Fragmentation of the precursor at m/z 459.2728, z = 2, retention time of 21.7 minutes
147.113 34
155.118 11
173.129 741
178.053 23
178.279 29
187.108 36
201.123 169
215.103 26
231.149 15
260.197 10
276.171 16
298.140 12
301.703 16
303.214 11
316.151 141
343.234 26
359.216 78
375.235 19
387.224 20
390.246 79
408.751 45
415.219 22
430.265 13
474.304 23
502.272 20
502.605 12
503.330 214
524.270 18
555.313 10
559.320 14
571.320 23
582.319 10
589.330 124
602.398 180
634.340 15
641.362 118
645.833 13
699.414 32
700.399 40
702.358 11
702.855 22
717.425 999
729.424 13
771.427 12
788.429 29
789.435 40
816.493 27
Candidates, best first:
* TVDVLSRK 0.99
Mods: none | Elemental formula: C39H72N12O13 | Precursor error: -3.4 ppm | Matched intensity: 81% | Taxon: Homo sapiens | Order not fixed by the main ion series: none
Fragment matches: 717.43 is y6 | 173.13 is a2 | 503.33 is y4 | 602.40 is y5 | 201.12 is b2 | 316.15 is b3 | 390.25 is y3 | 359.22 is y6(2+) | 408.75 is y7(2+) | 700.40 is y6-17 | 187.11 is internal-VD-28 | 147.11 is y1 | 699.41 is y6-18 | 816.49 is y7 | 215.10 is internal-VD | 415.22 is b4 | 387.22 is a4 | 301.70 is y5(2+) | 298.14 is b3-18 | 303.21 is y2

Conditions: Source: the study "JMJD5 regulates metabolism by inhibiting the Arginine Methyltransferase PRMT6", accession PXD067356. The study's record names Homo sapiens and Mus musculus. Sample details: genotype: JMJD5 wild type. Enzymatic digestion was performed using trypsin. Spectra were recorded on Orbitrap Fusion Lumos using HCD fragmentation.